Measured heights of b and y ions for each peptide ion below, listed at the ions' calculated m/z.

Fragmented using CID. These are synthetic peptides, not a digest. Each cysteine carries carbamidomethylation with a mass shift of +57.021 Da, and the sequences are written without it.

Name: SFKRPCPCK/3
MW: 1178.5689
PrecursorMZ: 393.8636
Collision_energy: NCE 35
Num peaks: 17
147.11 3 y1
235.11 5 b2
260.16 2 b4^2
307.14 1 y2
331.14 4 y5^2
363.20 9 b3
388.70 13 b6^2
404.20 3 y3
409.19 13 y6^2
437.22 2 b7^2
473.24 100 y7^2
517.24 22 b8^2
519.30 2 b4
546.78 9 y8^2
564.23 2 y4
661.28 4 y5
817.38 1 y6

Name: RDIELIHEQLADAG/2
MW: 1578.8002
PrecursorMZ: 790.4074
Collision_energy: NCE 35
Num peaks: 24
420.70 1 y8^2
439.25 2 b7^2
446.22 2 y5
503.77 3 b8^2
514.26 5 b4
567.80 34 b9^2
574.28 2 y6
598.30 1 y11^2
624.34 34 b10^2
627.35 8 b5
659.86 32 b11^2
703.33 5 y7
712.36 3 y13^2
717.37 100 b12^2
740.43 28 b6
752.89 61 b13^2
840.38 17 y8
877.49 14 b7
953.47 5 y9
1006.53 9 b8
1066.55 2 y10
1134.59 4 b9
1247.67 1 b10
1308.68 2 y12

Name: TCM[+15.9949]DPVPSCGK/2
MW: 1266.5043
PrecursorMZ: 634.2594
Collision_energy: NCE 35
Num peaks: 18
204.13 1 y2
262.09 10 b2
364.16 3 y3
409.12 2 b3
451.20 4 y4
503.72 1 y9^2
524.15 22 b4
548.25 100 y5
583.74 4 y10^2
621.20 2 b5
647.32 1 y6
720.27 59 b6
744.37 29 y7
817.32 2 b7
859.40 11 y8
904.35 2 b8
1006.43 17 y9
1064.38 3 b9

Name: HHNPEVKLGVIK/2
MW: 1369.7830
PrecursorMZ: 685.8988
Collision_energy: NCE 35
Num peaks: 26
260.20 3 y2
275.13 45 b2
357.67 2 b6^2
359.27 1 y3
389.17 12 b3
416.29 6 y4
478.26 4 b8^2
486.22 1 b4
529.37 7 y5
548.84 6 y10^2
556.30 8 b10^2
612.85 29 b11^2
615.26 7 b5
617.37 64 y11^2
657.47 11 y6
714.33 15 b6
756.53 7 y7
842.43 4 b7
885.58 2 y8
955.51 2 b8
982.63 100 y9
1012.53 1 b9
1096.67 91 y10
1111.60 9 b10
1224.68 3 b11
1233.73 3 y11

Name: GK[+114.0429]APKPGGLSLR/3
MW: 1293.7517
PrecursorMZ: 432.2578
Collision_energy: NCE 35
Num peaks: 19
186.11 2 b3^2
298.68 6 b5^2
300.17 14 b2
347.21 3 b6^2
350.21 19 y7^2
371.20 13 b3
375.24 6 y3
404.23 3 b8^2
414.26 22 y8^2
460.77 7 b9^2
462.78 40 y9^2
468.26 2 b4
488.32 1 y4
498.30 100 y10^2
545.34 2 y5
596.35 5 b5
602.36 3 y6
619.37 1 y11^2
699.41 18 y7

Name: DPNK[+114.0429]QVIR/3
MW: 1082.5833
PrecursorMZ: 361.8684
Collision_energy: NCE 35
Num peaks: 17
175.12 14 y1
194.14 5 y3^2
213.09 17 b2
258.17 7 y4^2
285.14 39 b4^2
288.20 93 y2
327.13 12 b3
349.17 53 b5^2
379.24 22 y5^2
387.27 100 y3
398.70 42 b6^2
436.26 35 y6^2
455.24 12 b7^2
484.79 24 y7^2
515.33 28 y4
569.27 7 b4
697.33 5 b5

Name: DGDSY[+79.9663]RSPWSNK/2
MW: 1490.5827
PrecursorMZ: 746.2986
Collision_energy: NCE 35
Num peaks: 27
261.16 4 y2
288.08 1 b3
348.19 14 y3
359.68 2 y6^2
375.11 2 b4
437.73 1 y7^2
479.67 3 b8^2
534.27 8 y4
559.24 4 y8^2
572.71 2 b9^2
602.76 48 y9^2
616.22 7 b10^2
618.14 6 b5
631.32 20 y5
660.27 14 y10^2
673.25 7 b11^2
688.79 100 y11^2
718.35 24 y6
774.25 7 b6
861.28 8 b7
874.45 4 y7
958.33 6 b8
1117.48 3 y8
1144.41 23 b9
1204.51 2 y9
1231.44 5 b10
1345.48 7 b11

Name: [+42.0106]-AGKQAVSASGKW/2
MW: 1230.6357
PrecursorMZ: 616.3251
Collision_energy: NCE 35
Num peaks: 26
205.10 12 y1
299.17 16 b3
333.19 11 y2
367.70 1 y7^2
390.21 15 y3
421.72 3 b9^2
427.23 21 b4
450.23 2 b10^2
467.24 11 y9^2
477.25 28 y4
498.27 21 b5
514.28 7 b11^2
531.29 13 y10^2
548.28 26 y5
559.80 47 y11^2
597.34 57 b6
635.31 100 y6
684.37 8 b7
734.38 41 y7
755.40 14 b8
805.42 61 y8
842.44 13 b9
899.46 17 b10
933.48 55 y9
1027.55 47 b11
1118.60 2 y11

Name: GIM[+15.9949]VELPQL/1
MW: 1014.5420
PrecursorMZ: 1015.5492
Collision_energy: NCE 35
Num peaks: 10
318.15 2 b3
357.21 14 y3
417.22 2 b4
470.30 8 y4
546.26 13 b5
599.34 2 y5
659.34 100 b6
756.40 3 b7
845.44 2 y7
884.45 14 b8

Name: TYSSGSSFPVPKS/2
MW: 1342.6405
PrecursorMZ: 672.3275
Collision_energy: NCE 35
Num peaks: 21
234.14 2 y2
265.12 9 b2
331.20 71 y3
352.15 3 b3
430.27 3 y4
439.18 2 b4
496.20 2 b5
527.32 37 y5
540.27 5 y11^2
583.24 5 b6
619.81 21 b12^2
621.80 3 y12^2
761.42 9 y7
817.34 14 b8
848.45 6 y8
905.47 12 y9
914.39 2 b9
992.50 12 y10
1013.46 100 b10
1079.54 46 y11
1110.51 3 b11